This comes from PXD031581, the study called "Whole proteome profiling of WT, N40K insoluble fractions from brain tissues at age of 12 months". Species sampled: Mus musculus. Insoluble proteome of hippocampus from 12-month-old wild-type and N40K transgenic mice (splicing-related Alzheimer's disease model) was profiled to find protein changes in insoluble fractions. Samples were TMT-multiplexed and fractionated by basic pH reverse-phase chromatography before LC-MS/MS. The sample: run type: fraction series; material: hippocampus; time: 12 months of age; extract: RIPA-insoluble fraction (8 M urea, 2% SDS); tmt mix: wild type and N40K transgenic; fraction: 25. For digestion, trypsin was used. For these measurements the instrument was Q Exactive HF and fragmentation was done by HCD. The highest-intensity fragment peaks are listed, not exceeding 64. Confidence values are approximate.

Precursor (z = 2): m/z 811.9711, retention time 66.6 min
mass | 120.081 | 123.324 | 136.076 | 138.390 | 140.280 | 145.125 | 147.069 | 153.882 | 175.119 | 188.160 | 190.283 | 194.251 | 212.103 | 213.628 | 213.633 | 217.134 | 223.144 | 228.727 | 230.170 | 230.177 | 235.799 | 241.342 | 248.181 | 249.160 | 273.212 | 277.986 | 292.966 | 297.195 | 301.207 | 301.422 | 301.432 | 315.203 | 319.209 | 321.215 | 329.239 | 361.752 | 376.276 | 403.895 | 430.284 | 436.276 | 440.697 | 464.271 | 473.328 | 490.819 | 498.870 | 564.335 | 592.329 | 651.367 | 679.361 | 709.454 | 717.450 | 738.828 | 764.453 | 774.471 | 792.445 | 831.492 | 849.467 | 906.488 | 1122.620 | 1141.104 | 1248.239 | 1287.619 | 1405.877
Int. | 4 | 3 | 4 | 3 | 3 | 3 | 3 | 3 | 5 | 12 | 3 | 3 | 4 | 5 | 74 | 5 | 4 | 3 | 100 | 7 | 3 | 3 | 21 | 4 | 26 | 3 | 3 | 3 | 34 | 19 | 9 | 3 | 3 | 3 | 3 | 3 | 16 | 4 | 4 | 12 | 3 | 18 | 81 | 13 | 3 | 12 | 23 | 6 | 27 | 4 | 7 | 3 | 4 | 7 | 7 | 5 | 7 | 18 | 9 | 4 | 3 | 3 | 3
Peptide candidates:
1. [TMT6plex]-AYQSLGGPFPK[TMT6plex] (near certain, 99%)
Calculated monoisotopic mass: 1621.9234 Da | Bonds covered: 9 of 10 | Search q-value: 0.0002 | Taxon: Mus musculus | Residues the ladder does not order: P8-F9
Interpreted peaks: 120.08 is F immonium | 136.08 is Y immonium | 212.10 is internal-GGP | 230.17 is tag ion | 273.21 is a1 | 301.21 is b1 | 376.28 is y1 | 436.28 is a2 | 464.27 is b2 | 473.33 is y2 | 564.34 is a3 | 592.33 is b3 | 651.37 is a4 | 679.36 is b4 | 717.45 is y4 | 764.45 is a5 | 774.47 is y5 | 792.45 is b5 | 831.49 is y6 | 849.47 is b6 | 906.49 is b7